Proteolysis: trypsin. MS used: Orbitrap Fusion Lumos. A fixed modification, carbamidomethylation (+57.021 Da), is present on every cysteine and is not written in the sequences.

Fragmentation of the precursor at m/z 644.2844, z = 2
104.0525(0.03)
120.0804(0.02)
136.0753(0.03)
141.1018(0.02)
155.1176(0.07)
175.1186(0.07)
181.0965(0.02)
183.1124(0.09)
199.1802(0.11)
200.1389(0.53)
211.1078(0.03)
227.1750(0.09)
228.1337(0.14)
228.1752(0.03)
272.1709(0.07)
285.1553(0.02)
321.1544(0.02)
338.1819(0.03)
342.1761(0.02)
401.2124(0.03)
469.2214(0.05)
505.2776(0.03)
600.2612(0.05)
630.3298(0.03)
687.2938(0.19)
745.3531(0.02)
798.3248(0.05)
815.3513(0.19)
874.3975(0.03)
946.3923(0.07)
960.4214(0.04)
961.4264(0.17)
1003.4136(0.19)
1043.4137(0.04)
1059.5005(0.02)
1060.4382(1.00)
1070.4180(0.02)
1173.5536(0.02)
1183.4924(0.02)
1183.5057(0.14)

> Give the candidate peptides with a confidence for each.
  NLGGMQSMMYR, 99%

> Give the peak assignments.
immonium M: 104.0525
immonium Y: 136.0753
y1: 175.1186
a2: 200.1389
b2-NH3: 211.1078
b2: 228.1337
b3: 285.1553
y2-NH3: 321.1544
y2: 338.1819
b4: 342.1761
y3: 469.2214
y4: 600.2612
y5: 687.2938
y6-NH3: 798.3248
y6: 815.3513
y7: 946.3923
y8: 1003.4136
y9-NH3: 1043.4137
y9: 1060.4382

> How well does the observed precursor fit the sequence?
The computed m/z is 644.2858; the error is therefore -2.1 ppm.

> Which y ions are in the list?
y1, y2, y3, y4, y5, y6, y7, y8 and y9.

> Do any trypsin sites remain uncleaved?
There are none.

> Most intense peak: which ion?
Ion: y9. m/z: 1060.4382. Corresponds to the last 9 residues (GGMQSMMYR), charge 1+.